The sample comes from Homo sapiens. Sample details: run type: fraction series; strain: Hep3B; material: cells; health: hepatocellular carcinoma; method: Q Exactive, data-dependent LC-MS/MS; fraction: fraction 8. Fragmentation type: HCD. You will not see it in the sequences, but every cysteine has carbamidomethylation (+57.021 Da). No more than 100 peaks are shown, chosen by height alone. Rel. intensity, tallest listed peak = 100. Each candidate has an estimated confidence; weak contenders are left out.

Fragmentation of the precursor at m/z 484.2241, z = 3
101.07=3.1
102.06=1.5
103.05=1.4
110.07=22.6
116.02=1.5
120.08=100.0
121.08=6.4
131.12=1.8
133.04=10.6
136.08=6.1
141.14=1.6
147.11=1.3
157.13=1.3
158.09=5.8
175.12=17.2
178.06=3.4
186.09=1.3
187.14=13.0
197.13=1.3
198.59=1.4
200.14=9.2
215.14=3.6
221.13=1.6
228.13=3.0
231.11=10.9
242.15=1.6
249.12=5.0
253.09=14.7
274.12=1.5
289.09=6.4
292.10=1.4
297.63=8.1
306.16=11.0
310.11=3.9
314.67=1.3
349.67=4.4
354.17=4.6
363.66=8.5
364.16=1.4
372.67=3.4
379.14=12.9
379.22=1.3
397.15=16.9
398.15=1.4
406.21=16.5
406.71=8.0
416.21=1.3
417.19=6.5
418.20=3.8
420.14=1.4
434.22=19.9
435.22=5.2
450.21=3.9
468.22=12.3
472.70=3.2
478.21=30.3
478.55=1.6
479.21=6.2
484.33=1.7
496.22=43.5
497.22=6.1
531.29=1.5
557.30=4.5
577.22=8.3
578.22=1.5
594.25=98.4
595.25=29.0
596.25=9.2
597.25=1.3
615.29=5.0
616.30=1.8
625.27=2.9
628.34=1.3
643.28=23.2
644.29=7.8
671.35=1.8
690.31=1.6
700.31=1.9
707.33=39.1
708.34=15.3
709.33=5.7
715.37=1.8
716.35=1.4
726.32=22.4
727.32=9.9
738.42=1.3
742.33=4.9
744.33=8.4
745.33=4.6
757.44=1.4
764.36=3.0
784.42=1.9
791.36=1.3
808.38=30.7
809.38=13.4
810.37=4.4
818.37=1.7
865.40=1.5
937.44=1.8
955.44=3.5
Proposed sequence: HDGSVFTLCQMR
Conf.: 99%
PTMs: only the fixed ones; Monoisotopic mass: 1449.6493 Da; Mass error: +0.8 ppm; From protein: Echinoderm microtubule-associated protein-like 4 (EML4, Q9HC35); Position in protein: 508-519; Measured neutral mass: 1449.650 Da; Residues the ladder does not order: H1-D2
Peak assignments: y1+ (175.12); y2+ (306.16); y3+ (434.22); y4+ (594.25); y4++ (297.63); y5+ (707.33); y5++ (354.17); y6+ (808.38); y7+ (955.44); b2+ (253.09); b3+ (310.11); b4+ (397.15); b5+ (496.22); b6+ (643.28); b7+ (744.33); b7++ (372.67); y1-NH3+ (158.09); y3-H2O+ (416.21); y3-NH3+ (417.19); y4-NH3+ (577.22); y5-NH3+ (690.31); y7-H2O+ (937.44); b3-H2O+ (292.10); b4-H2O+ (379.14); b5-H2O+ (478.21); b7-H2O+ (726.32); b7-H2O++ (363.66); a5+ (468.22); a6+ (615.29); prec-NH3+++ (478.55); int TL-CO (187.14); int TL-H2O (197.13); int TL (215.14); int FT-CO (221.13); int FT-H2O (231.11); int FT (249.12); int LC (274.12); int CQ (289.09); int SVFT (435.22); Q immonium (101.07); H immonium (110.07); F immonium (120.08); C(cam) immonium (133.04); F immonium isotope (121.08); b7-H2O++ isotope (364.16); b4+ isotope (398.15); b5-H2O+ isotope (479.21); b5+ isotope (497.22); y4-NH3+ isotope (578.22); y4+ isotope (595.25); a6+ isotope (616.30); b6+ isotope (644.29); y5+ isotope (708.34); b7-H2O+ isotope (727.32); y6+ isotope (809.38)